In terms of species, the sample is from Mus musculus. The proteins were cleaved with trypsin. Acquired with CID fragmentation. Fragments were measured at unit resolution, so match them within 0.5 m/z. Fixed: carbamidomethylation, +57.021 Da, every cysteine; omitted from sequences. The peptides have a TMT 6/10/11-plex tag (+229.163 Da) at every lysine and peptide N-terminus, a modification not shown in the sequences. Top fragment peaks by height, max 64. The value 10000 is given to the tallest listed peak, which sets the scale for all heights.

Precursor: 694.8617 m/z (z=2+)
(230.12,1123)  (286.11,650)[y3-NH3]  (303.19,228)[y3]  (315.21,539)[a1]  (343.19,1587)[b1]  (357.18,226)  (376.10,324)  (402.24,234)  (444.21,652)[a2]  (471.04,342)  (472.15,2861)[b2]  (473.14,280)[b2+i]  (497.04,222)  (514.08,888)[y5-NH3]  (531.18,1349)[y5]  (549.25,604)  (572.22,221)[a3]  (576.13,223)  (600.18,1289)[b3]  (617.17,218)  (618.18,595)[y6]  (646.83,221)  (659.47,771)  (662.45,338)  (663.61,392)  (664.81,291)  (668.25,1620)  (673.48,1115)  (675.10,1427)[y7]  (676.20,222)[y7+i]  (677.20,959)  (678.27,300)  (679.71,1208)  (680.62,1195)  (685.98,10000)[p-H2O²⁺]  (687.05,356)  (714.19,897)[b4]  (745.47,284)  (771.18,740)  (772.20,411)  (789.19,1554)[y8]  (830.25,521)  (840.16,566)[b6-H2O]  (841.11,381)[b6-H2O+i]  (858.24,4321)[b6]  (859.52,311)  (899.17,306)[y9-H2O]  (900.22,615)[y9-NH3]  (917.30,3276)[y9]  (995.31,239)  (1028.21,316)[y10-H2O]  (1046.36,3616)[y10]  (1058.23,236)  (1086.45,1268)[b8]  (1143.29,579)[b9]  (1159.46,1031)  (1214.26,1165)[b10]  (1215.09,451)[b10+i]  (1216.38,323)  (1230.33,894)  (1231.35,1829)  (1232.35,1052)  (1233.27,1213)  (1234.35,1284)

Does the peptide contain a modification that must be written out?
No reportable modification.

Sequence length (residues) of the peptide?
Residues: 11.

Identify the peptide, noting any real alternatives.
LEQNGSPMGAR - 99%